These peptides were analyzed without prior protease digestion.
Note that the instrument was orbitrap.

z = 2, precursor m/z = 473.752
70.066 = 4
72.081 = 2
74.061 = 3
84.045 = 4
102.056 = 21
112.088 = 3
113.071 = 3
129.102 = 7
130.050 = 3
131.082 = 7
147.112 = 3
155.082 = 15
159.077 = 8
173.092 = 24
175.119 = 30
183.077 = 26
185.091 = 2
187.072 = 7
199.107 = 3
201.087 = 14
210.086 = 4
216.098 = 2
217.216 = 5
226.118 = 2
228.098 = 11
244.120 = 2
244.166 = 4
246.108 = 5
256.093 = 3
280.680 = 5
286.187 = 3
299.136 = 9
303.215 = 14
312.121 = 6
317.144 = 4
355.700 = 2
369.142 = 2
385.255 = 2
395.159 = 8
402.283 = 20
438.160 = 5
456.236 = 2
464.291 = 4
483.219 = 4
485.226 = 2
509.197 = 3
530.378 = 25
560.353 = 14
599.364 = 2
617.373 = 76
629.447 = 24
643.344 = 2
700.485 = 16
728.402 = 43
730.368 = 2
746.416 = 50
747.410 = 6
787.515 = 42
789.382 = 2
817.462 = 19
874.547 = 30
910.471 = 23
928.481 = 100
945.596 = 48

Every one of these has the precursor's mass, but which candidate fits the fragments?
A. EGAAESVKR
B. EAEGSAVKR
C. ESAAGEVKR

B; EAEGSAVKR.

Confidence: 99%
Annotated peaks:
72.08	imm. V
84.05	imm. E-H2O
102.06	a1
112.09	imm. R-NH3
131.08	internal SA-CO
159.08	internal SA
173.09	a2
175.12	y1
183.08	b2-H2O
187.07	internal EG
201.09	b2
216.10	internal GSA
280.68	y5²⁺
286.19	y2-NH3
303.22	y2
312.12	b3-H2O
369.14	b4-H2O
385.26	y3-NH3
402.28	y3
560.35	y5
599.36	y6-H2O
617.37	y6
728.40	y7-H2O
746.42	y7
817.46	y8